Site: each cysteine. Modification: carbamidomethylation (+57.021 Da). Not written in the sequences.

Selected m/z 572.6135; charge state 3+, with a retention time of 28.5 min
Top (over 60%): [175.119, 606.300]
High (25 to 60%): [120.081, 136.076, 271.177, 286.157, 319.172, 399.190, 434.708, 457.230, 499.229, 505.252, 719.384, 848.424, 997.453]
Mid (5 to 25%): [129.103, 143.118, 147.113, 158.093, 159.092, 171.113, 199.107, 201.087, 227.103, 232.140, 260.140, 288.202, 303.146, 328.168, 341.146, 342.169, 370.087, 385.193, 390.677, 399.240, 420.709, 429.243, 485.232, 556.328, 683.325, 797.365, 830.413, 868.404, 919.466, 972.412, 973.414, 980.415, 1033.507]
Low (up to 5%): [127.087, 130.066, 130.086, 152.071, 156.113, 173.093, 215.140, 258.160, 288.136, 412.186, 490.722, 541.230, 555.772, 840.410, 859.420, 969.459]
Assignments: 175.119 (y1+ +R), 232.140 (y2+ +G), 319.172 (y3+ +S), 505.252 (y4+ +W), 606.300 (y5+ +T), 719.384 (y6+ +I), 848.424 (y7+ +E), 919.466 (y8+ +A), 1033.507 (y9+ +N), 457.230 (b3+ +YRH), 683.325 (b5+ +PE), 342.169 (b5++), 797.365 (b6+ +N), 399.190 (b6++), 868.404 (b7+ +A), 434.708 (b7++), 997.453 (b8+ +E), 499.229 (b8++), 555.772 (b9++ +I), 158.093 (y1-NH3+), 830.413 (y7-H2O+), 303.146 (b2-NH3+), 390.677 (b6-NH3++), 980.415 (b8-NH3+), 490.722 (b8-NH3++), 429.243 (a3+), 840.410 (a7+), 969.459 (a8+), 173.093 (int(AE-CO)), 199.107 (int(PE-CO)), 201.087 (int(AE)), 215.140 (int(IT)), 227.103 (int(PE)), 260.140 (int(TW-CO)), 288.136 (int(TW)), 341.146 (int(PEN)), 412.186 (int(PENA)), 541.230 (int(PENAE)), 136.076 (Y immonium), 159.092 (W immonium)
Match: YRHPENAEITWSGR [very strong, 99%]
Modified residues: none; Calculated mass: 1714.8176 Da; Precursor mass error: +0.6 ppm; Share of listed intensity explained: 73%; Bonds covered: 10 of 13; Protein match: Histone family protein nucleoid-structuring protein H-NS (Pden_1545, A1B2A1); Residues: 70-83; Protein's organism: Paracoccus denitrificans; Residues the ladder does not order: Y1-H3, P4-E5

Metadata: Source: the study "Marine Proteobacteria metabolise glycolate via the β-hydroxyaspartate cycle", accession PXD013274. The sample material stems from Paracoccus denitrificans PD1222. The sample: strain: PD1222; material: cells; time: mid-exponential phase; extract: SDS lysate, tryptic peptides (SP3). The digestion used trypsin. Instrument used: Q Exactive.